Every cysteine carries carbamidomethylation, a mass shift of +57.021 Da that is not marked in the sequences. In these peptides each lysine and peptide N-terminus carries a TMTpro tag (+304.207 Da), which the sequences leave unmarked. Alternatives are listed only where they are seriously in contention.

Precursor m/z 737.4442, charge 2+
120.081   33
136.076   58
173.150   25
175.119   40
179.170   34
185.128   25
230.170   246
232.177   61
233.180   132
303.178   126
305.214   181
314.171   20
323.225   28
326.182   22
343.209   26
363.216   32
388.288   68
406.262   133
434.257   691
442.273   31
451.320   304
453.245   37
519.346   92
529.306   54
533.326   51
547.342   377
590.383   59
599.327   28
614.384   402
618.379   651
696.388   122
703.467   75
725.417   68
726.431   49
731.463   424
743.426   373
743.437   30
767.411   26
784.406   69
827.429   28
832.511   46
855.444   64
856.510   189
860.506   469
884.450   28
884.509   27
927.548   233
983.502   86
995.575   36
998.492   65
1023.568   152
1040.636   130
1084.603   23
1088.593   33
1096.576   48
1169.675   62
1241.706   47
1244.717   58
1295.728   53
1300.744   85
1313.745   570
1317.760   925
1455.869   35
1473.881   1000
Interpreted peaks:
451.320,y1 +K
614.384,y2 +Y
743.426,y3 +E
856.510,y4 +I
927.548,y5 +A
1040.636,y6 +I
434.257,b1 +E
547.342,b2 +I
618.379,b3 +A
731.463,b4 +I
860.506,b5 +E
1023.568,b6 +Y
725.417,y3-H2O
406.262,a1
519.346,a2
590.383,a3
703.467,a4
832.511,a5
995.575,a6
1473.881,parent
185.128,int(IA)
314.171,int(AIE)
136.076,imm. Y
305.214,cleaved tag
726.431,y3-H2O isotope
Peptide: EIAIEYK (99%)
Mods: only the fixed ones; Molecular formula: C56[13C]14H114N10[15N]4O19; Theoretical neutral mass: 1472.8736 Da; Explained intensity: 64%; Cleavages seen: 6 of 6; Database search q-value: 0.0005; Protein's organism: Python bivittatus; Residues the ladder does not order: none

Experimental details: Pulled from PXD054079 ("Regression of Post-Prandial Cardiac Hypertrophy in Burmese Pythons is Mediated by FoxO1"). Species sampled: Python bivittatus. Conditions of this sample: material: heart ventricle tissue; mixed: pooled feeding timepoints (TMT multiplex). Peptides were produced with trypsin as the protease. The mass spectrometer used for acquisition was Q Exactive HF-X. Charge deconvolution was applied to those fragments whose charge was readable.